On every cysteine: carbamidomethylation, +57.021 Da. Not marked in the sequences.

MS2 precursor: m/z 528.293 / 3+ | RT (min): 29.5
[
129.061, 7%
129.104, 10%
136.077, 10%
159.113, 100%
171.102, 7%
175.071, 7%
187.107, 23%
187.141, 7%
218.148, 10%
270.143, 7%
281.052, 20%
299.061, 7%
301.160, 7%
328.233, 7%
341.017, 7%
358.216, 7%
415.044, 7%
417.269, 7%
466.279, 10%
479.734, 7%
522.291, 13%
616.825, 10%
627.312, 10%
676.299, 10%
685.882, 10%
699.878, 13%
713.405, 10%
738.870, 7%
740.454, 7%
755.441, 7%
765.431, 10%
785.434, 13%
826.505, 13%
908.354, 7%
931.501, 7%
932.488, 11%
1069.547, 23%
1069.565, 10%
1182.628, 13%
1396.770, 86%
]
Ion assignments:
- 218.15: y2 +AK
- 785.43: y7
- 932.49: y8 +F
- 1069.55: y9 +H
- 1182.63: y10 +L
- 1396.77: y12 +TL
- 187.11: b2 +SV
- 129.10: y1-H2O
- 270.14: b3-H2O
- 159.11: a2
- 522.29: parent-H2O 3+
- 136.08: Y immonium
Peptide: SVTLLHFGYVFTAK (90%)
Formula: C77H115N17O19 | Share of listed intensity explained: 57% | Cleavages seen: 6 of 13 | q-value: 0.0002 | Order not shown by the fragments: S1-V2, T3-L4, G8-T12, A13-K14

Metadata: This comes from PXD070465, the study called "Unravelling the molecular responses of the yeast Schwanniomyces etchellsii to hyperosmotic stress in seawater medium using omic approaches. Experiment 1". Sample details: organism: Schwanniomyces etchellsii; strain: CECT 11406; material: yeast cells. Enzymatic digestion was performed using trypsin. MS/MS acquired on TripleTOF 6600+.